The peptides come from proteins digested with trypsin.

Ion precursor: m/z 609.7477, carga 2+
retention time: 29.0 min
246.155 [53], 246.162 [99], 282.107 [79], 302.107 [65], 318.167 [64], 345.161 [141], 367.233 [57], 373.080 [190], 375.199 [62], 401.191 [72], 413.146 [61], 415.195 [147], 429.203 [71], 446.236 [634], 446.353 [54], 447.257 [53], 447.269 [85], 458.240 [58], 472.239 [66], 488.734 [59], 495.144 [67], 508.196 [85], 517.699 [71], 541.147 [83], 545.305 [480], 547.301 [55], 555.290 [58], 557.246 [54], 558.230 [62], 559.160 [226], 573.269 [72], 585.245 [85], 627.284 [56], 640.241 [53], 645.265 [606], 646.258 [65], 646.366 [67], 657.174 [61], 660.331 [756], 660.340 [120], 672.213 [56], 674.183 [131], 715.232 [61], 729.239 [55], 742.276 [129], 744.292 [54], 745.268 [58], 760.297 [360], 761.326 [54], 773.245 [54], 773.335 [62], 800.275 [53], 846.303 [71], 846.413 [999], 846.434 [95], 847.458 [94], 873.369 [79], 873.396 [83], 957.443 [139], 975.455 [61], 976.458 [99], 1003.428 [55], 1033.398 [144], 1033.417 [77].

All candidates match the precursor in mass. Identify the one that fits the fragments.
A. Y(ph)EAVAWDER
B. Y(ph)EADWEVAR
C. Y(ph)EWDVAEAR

Candidate C.

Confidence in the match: very high
Peak assignments: 246.155 is y2, 373.080 is b2, 375.199 is y3, 415.195 is y7-NH3^2+, 446.236 is y4, 541.147 is b3-H2O, 545.305 is y5, 559.160 is b3, 660.331 is y6, 674.183 is b4, 846.413 is y7, 957.443 is y8-H2O, 975.455 is y8